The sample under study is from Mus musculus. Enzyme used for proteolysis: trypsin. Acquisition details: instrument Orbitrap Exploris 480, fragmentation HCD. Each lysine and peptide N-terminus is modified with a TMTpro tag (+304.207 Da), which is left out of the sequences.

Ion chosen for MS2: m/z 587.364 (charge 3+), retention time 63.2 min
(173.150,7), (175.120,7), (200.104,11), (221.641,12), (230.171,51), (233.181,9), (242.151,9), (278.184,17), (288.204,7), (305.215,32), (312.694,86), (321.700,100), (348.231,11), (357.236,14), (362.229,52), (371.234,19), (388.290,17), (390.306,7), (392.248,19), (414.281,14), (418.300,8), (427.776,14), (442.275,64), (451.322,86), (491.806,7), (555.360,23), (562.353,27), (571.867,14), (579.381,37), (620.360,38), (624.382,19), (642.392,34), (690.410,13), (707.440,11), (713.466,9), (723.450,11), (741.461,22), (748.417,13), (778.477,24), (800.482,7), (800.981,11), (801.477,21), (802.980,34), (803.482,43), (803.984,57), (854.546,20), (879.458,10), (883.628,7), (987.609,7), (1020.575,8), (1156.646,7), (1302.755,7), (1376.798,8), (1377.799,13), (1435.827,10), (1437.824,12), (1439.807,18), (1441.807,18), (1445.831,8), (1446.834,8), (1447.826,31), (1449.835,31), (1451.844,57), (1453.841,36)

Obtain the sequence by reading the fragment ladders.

A precursor at m/z 587.364 with charge 3+ means a neutral mass of 1759.070 Da.

y fragments, read from the C-terminus, starting with one water and one proton (19.018):
y1 451.322: +432.304 = K(+304.21)
y2 579.381: +128.059 = Q
y3 707.440: +128.059 = Q
y4 778.477: +71.037 = A
MH+ - last y ion: 981.60 = a gap, left open

b series, read from the N-terminus, starting from a proton (1.007):
b1 442.275: +441.268 = H with the terminal +304.21
b2 555.360: +113.085 = L/I
b3 642.392: +87.032 = S
b4 741.461: +99.069 = V
b5 854.546: +113.085 = L/I

The complement of y 778.477 lies 128.06 from b 854.546: Q

The matching peptide is HLSVLQAQQK; 1759.060 Da is its calculated mass. The steps do not tell L from I, so the letters chosen there are not shown by the ladders.

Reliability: confident, 99%
Assigned peaks: {"200.104": "int. QA", "221.641": "b1^2", "242.151": "int. LQ", "278.184": "b2^2", "305.215": "cleaved tag", "312.694": "b3-18^2", "321.700": "b3^2", "362.229": "b4-18^2", "371.234": "b4^2", "414.281": "a1", "427.776": "b5^2", "442.275": "b1", "451.322": "y1", "491.806": "b6^2", "555.360": "b2", "562.353": "y2-17", "579.381": "y2", "624.382": "b3-18", "642.392": "b3", "690.410": "y3-17", "707.440": "y3", "713.466": "a4", "723.450": "b4-18", "741.461": "b4", "778.477": "y4", "854.546": "b5"}